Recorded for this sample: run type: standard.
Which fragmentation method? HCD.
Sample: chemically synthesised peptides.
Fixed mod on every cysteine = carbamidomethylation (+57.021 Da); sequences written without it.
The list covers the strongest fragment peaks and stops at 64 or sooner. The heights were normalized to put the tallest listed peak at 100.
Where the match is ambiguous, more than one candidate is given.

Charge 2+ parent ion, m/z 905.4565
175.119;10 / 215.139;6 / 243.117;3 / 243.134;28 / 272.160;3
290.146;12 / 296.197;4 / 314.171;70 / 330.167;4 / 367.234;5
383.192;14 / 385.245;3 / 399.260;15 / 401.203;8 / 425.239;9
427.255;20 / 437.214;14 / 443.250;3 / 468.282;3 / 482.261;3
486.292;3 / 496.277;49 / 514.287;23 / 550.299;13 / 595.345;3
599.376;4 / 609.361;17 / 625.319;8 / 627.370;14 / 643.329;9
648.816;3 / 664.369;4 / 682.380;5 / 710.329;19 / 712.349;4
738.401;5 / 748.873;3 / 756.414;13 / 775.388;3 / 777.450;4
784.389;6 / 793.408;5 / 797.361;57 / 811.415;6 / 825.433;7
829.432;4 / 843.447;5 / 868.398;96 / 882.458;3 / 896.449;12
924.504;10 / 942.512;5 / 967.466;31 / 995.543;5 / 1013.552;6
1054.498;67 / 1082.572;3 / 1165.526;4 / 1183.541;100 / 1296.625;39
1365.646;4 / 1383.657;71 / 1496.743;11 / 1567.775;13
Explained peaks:
* 175.119 = y_1
* 215.139 = a_2
* 243.134 = b_2
* 272.160 = int(ALS)
* 290.146 = y_2
* 314.171 = b_3
* 330.167 = int(SIE)
* 385.245 = int(ALSI)
* 399.260 = a_4
* 401.203 = int(EALS)
* 427.255 = b_4
* 437.214 = y_3
* 443.250 = int(LSIE)
* 486.292 = a_5
* 496.277 = b_5-H2O
* 514.287 = b_5
* 550.299 = y_4
* 599.376 = a_6
* 609.361 = b_6-H2O
* 627.370 = b_6
* 648.816 = y_11^2+
* 710.329 = y_5
* 738.401 = b_7-H2O
* 748.873 = y_13^2+
* 756.414 = b_7
* 775.388 = y_14-H2O^2+
* 784.389 = y_14^2+
* 797.361 = y_6
* 825.433 = b_8-H2O
* 843.447 = b_8
* 868.398 = y_7
* 896.449 = precursor-H2O^2+
* 924.504 = b_9-H2O
* 942.512 = b_9
* 967.466 = y_8
* 995.543 = b_10-H2O
* 1013.552 = b_10
* 1054.498 = y_9
* 1082.572 = b_11-H2O
* 1165.526 = y_10-H2O
* 1183.541 = y_10
* 1296.625 = y_11
* 1365.646 = y_12-H2O
* 1383.657 = y_12
* 1496.743 = y_13
* 1567.775 = y_14
Top hit: IEALSIESVASCLFDR (prob. 99%)
PTMs: only the fixed ones
Monoisotopic mass: 1808.8979 Da
Mass error: +0.3 ppm
Explained intensity: 91%
Bonds covered: 14 of 15
Measured neutral mass: 1808.898 Da
Order not fixed by the main ion series: I1-E2